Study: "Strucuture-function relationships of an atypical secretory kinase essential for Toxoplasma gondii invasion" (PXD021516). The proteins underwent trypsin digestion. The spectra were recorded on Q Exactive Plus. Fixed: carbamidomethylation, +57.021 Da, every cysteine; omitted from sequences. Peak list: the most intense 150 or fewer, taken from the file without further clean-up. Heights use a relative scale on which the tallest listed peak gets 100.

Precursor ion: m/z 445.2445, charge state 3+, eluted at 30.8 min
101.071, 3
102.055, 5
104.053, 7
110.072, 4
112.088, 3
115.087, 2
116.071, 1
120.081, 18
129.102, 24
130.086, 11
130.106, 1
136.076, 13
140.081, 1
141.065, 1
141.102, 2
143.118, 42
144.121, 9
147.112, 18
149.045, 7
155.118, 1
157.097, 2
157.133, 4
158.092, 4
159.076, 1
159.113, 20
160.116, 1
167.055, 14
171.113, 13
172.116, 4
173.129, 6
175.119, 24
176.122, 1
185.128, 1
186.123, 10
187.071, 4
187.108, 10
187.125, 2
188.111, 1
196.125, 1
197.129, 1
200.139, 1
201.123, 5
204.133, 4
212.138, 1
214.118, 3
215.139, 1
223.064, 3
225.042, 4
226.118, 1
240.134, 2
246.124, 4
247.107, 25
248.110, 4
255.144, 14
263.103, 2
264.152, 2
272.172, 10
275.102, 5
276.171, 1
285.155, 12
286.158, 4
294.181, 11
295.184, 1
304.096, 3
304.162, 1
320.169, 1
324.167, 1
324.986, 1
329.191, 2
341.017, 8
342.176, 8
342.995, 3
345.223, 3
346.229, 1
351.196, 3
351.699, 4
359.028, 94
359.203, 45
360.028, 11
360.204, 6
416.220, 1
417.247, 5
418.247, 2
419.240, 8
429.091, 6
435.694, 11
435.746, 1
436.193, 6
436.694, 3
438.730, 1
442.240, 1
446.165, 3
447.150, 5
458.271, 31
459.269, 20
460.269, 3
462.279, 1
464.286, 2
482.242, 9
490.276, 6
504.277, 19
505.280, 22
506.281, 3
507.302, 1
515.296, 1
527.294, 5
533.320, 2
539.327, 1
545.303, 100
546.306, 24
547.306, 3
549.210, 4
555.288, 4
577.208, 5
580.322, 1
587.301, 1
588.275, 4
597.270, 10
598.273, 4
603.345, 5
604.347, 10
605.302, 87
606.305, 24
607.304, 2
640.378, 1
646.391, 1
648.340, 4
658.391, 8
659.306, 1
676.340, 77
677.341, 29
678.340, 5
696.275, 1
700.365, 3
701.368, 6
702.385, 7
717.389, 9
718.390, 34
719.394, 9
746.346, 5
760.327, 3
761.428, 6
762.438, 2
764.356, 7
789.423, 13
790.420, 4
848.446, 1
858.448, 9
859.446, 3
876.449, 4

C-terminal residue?
Arginine (R).

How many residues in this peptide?
The peptide has 12 residues.

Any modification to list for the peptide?
No, there is none to report.

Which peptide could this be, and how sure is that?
{"RYVADALSVSPR": "near certain"}

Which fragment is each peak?
175.119 -> y1; 272.172 -> y2; 359.203 -> y3; 458.271 -> y4; 545.303 -> y5; 658.391 -> y6; 320.169 -> b2; 419.240 -> b3; 490.276 -> b4; 605.302 -> b5; 676.340 -> b6; 789.423 -> b7; 876.449 -> b8; 438.730 -> b8++; 158.092 -> y1-NH3; 255.144 -> y2-NH3; 342.176 -> y3-NH3; 527.294 -> y5-H2O; 264.152 -> y5-H2O++; 640.378 -> y6-H2O; 588.275 -> b5-NH3; 858.448 -> b8-H2O; 462.279 -> a4; 761.428 -> a7; 143.118 -> VA-CO internal; 157.133 -> AL-CO internal; 159.076 -> AD-CO internal; 159.113 -> SV-CO internal; 171.113 -> VA internal; 173.129 -> LS-CO internal; 185.128 -> AL internal; 187.071 -> AD internal; 187.108 -> SV internal; 201.123 -> LS internal; 112.088 -> Imm-R-NH3; 136.076 -> Imm-Y; 144.121 -> VA-CO internal iso1; 160.116 -> SV-CO internal iso1; 172.116 -> VA internal iso1; 176.122 -> y1 iso1; 188.111 -> SV internal iso1; 360.204 -> y3 iso1; 546.306 -> y5 iso1; 547.306 -> y5 iso2; 606.305 -> b5 iso1; 607.304 -> b5 iso2; 677.341 -> b6 iso1; 678.340 -> b6 iso2; 790.420 -> b7 iso1; 859.446 -> b8-H2O iso1

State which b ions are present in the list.
b2, b3, b4, b5, b6, b7 and b8.

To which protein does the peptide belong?
L-lactate dehydrogenase (TGGT1_232350, A0A125YWC8), residues 167 to 178.